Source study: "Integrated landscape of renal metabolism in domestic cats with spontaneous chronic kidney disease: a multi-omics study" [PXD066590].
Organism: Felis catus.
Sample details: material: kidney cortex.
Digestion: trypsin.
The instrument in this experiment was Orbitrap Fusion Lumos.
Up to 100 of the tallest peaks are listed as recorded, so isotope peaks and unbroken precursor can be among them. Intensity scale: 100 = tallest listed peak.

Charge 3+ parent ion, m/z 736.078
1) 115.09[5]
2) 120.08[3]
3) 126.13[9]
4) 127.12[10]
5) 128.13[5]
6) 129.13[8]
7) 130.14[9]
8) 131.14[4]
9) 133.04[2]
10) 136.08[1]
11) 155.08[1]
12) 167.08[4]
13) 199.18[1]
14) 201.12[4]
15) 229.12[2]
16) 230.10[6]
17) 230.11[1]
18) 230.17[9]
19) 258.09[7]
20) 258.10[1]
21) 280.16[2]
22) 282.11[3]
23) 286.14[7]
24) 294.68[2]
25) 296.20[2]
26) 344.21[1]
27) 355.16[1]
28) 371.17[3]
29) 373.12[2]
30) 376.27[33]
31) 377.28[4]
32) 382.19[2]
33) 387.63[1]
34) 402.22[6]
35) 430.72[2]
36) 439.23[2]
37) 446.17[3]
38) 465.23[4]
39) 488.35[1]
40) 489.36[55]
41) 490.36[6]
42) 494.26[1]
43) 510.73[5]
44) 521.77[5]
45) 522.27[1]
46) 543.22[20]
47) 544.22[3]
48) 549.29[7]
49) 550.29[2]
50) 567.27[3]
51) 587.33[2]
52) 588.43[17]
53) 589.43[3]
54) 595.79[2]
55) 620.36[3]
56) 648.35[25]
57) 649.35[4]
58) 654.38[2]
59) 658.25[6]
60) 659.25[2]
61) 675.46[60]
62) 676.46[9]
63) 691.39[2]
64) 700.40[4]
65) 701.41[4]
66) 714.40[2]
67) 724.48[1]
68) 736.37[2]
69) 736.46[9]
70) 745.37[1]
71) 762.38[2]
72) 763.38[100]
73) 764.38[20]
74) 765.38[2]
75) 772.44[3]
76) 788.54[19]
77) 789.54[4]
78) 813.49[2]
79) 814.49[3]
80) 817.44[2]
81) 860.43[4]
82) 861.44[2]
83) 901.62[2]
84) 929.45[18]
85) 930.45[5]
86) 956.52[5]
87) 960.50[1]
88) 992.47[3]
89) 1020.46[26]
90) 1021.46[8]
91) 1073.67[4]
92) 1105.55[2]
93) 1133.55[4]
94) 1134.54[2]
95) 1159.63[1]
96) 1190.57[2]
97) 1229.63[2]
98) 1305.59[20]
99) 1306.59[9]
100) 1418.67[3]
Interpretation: [+229.1629]-GDFVDPC[+57.0215]LGDLISVLK[+229.1629] - very strong
Modifications: a TMT 6/10/11-plex tag on the N-terminus, carbamidomethylation on C7 and a TMT 6/10/11-plex tag on K16 | Backbone bonds with an ion: 14 of 15 | Measured neutral mass: 2205.212 Da
Labelled peaks: [(120.08, "immonium F"), (126.13, "reporter ion"), (127.12, "reporter ion"), (128.13, "reporter ion"), (129.13, "reporter ion"), (130.14, "reporter ion"), (131.14, "reporter ion"), (133.04, "immonium C(cam)"), (201.12, "internal-IS"), (229.12, "internal-DL"), (230.10, "internal-PC[+57.0215]-CO"), (230.17, "whole tag"), (258.09, "internal-PC[+57.0215]"), (286.14, "internal-LGD"), (371.17, "internal-PC[+57.0215]L"), (373.12, "internal-DPC[+57.0215]"), (376.27, "y(1)"), (377.28, "y(1) isotope"), (402.22, "b(2)"), (446.17, "internal-C[+57.0215]LGD"), (489.36, "y(2)"), (490.36, "y(2) isotope"), (543.22, "internal-PC[+57.0215]LGD"), (544.22, "internal-PC[+57.0215]LGD isotope"), (549.29, "b(3)"), (550.29, "b(3) isotope"), (588.43, "y(3)"), (589.43, "y(3) isotope"), (620.36, "a(4)"), (648.35, "b(4)"), (649.35, "b(4) isotope"), (675.46, "y(4)"), (676.46, "y(4) isotope"), (745.37, "b(5)-H2O"), (763.38, "b(5)"), (764.38, "b(5) isotope"), (765.38, "b(5) 2nd isotope"), (788.54, "y(5)"), (789.54, "y(5) isotope"), (860.43, "b(6)"), (861.44, "b(6) isotope"), (901.62, "y(6)"), (992.47, "a(7)"), (1020.46, "b(7)"), (1021.46, "b(7) isotope"), (1073.67, "y(8)"), (1105.55, "a(8)"), (1133.55, "b(8)"), (1134.54, "b(8) isotope"), (1190.57, "b(9)"), (1305.59, "b(10)"), (1306.59, "b(10) isotope"), (1418.67, "b(11)")]